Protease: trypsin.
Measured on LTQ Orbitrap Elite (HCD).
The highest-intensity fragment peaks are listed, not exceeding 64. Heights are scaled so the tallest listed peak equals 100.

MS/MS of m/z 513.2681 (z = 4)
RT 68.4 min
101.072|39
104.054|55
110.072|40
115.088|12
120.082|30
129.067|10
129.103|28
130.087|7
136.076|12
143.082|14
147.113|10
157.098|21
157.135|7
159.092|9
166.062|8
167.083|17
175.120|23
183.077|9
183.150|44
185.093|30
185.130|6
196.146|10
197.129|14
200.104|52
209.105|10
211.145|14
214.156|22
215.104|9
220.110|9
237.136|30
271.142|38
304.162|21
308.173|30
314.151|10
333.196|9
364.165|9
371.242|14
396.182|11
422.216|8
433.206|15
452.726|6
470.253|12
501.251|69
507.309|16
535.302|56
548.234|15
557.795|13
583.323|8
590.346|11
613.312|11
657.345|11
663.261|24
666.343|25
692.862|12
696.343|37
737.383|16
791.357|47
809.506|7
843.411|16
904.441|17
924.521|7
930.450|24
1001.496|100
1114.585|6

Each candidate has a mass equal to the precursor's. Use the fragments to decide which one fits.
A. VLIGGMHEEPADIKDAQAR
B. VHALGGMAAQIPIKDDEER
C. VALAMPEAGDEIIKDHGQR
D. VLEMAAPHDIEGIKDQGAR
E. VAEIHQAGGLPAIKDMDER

Select B (VHALGGMAAQIPIKDDEER). b and y ions matched in the spectrum: 2 for A, 20 for B, 2 for C, 2 for D and 2 for E.

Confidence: 99%
Fragment assignments:
m/z 101.072: immonium Q
m/z 104.054: immonium M
m/z 110.072: immonium H
m/z 115.088: internal AA-CO
m/z 143.082: internal AA
m/z 157.135: internal AL-CO
m/z 175.120: y1
m/z 183.150: internal IP-CO
m/z 185.130: internal AL
m/z 200.104: internal AQ
m/z 209.105: internal HA
m/z 211.145: internal IP
m/z 237.136: b2
m/z 271.142: internal AAQ
m/z 304.162: y2
m/z 308.173: b3
m/z 396.182: y6²⁺
m/z 433.206: y3
m/z 452.726: y7²⁺
m/z 501.251: y8²⁺
m/z 507.309: a6
m/z 535.302: b6
m/z 548.234: y4
m/z 557.795: y9²⁺
m/z 613.312: y10-NH3²⁺
m/z 657.345: y11²⁺
m/z 663.261: y5
m/z 666.343: b7
m/z 692.862: y12²⁺
m/z 737.383: b8
m/z 791.357: y6
m/z 904.441: y7
m/z 1001.496: y8
m/z 1114.585: y9